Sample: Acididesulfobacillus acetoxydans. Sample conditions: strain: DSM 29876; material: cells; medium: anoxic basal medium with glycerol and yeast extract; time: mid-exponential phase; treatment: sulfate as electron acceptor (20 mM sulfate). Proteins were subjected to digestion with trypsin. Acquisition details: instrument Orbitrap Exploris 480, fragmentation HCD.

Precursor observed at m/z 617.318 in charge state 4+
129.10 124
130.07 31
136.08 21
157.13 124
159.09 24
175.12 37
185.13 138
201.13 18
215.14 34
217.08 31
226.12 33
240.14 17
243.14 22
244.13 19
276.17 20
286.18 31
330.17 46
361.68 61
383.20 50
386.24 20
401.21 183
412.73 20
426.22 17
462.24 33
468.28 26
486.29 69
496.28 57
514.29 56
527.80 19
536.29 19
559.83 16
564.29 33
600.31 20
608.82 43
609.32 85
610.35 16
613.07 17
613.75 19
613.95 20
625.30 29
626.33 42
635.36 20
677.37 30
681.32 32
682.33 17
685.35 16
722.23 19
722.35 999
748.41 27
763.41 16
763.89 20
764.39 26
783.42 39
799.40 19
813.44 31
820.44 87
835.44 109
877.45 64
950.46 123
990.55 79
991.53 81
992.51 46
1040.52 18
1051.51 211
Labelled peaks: 129.10: y1-H2O | 136.08: imm(Y) | 159.09: imm(W) | 426.22: b7-H2O++ | 462.24: b8-NH3++ | 763.89: y15++ | 764.39: y15++ isotope | 799.40: y16++ | 877.45: y9 | 1040.52: y10
Sequence: QLKESPWASAAEKYPVGSM[Oxidation]VSGK (possible)
Measured neutral mass: 2465.243 Da
Probable co-eluting peptide: DKGIGQVVFDR (2+), giving 175.12: y1 | 244.13: b2 | 536.29: y4 | 635.36: y5 | 820.44: y7 | 990.55: y9